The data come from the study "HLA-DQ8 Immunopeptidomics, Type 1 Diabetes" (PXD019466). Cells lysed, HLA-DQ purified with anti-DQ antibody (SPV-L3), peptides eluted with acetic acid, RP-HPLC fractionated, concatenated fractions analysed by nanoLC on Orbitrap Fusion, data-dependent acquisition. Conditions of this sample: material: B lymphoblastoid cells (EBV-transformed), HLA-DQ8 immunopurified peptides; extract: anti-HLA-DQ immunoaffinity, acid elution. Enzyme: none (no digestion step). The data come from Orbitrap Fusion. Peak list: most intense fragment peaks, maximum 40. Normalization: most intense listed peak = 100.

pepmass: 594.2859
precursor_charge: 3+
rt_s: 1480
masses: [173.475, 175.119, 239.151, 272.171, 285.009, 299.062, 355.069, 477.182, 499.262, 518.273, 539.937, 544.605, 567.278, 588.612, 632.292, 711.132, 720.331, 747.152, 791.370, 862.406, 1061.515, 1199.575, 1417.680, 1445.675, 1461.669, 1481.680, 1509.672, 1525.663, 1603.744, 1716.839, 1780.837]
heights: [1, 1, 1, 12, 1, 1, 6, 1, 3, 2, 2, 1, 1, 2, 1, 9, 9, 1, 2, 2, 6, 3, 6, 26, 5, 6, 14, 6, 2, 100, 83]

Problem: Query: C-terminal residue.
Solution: Residue: arginine (R).

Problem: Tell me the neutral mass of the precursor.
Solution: 1779.836 Da, found by subtracting 1.00728 from the m/z and multiplying the difference by 3.

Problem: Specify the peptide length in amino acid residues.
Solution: 15 residues in total.

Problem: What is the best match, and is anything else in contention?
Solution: VRFDSDAASQRM(+15.99)EPR [99%]

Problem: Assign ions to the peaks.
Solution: [(175.119, "y1"), (239.151, "b2-17"), (272.171, "y2"), (518.273, "b4"), (588.612, "precursor-17^3+"), (632.292, "y11^2+"), (720.331, "b6"), (791.370, "b7"), (862.406, "b8"), (1061.515, "y9"), (1199.575, "y11-64"), (1445.675, "b13-64"), (1461.669, "y13-64"), (1481.680, "a13"), (1509.672, "b13"), (1525.663, "y13"), (1780.837, "precursor")]

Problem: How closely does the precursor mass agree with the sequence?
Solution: Calc. m/z 594.2847, error +2.0 ppm.

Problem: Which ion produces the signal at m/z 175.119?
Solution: m/z 175.119 represents y1, namely the last residue (R), charge 1+.